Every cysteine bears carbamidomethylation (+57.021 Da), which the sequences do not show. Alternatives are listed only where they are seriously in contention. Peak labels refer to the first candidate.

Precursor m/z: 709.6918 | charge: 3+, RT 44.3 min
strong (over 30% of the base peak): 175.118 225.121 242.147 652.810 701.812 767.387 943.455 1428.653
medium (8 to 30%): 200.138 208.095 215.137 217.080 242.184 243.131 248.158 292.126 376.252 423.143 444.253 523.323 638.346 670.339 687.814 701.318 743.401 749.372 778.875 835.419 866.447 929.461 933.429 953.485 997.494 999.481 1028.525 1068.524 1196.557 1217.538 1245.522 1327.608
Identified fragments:
- 248.158: y2
- 376.252: y3
- 523.323: y4
- 638.346: y5
- 767.387: y6
- 866.447: y7
- 953.485: y8
- 1196.557: y10
- 1327.608: y11
- 1428.653: y12
- 778.875: y13++
- 835.419: y14++
- 943.455: y16++
- 242.147: b2
- 749.372: y6-H2O
- 225.121: b2-NH3
- 215.137: internal EL-CO
- 217.080: internal SE
- 242.184: internal LK
- 243.131: internal EL
Best hit: LQSELKTMQDSVEDFKTK (very high)
Theoretical neutral mass: 2126.0565 Da
Error: -1.4 ppm
Taxon: Homo sapiens
Observed mass: 2126.054 Da
Residues the ladder does not order: L1-Q2, S3-E4, Q9-D10, T17-K18

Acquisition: Derived from Homo sapiens. Urine samples processed on a 96-well MStern blot plate were analysed by proteomics to discover urinary biomarkers of ovarian cyst. The sample: material: urine; method: MStern blot, Q Exactive, 75 min gradient, DDA. Proteins were subjected to digestion with trypsin. The data were collected using HCD fragmentation.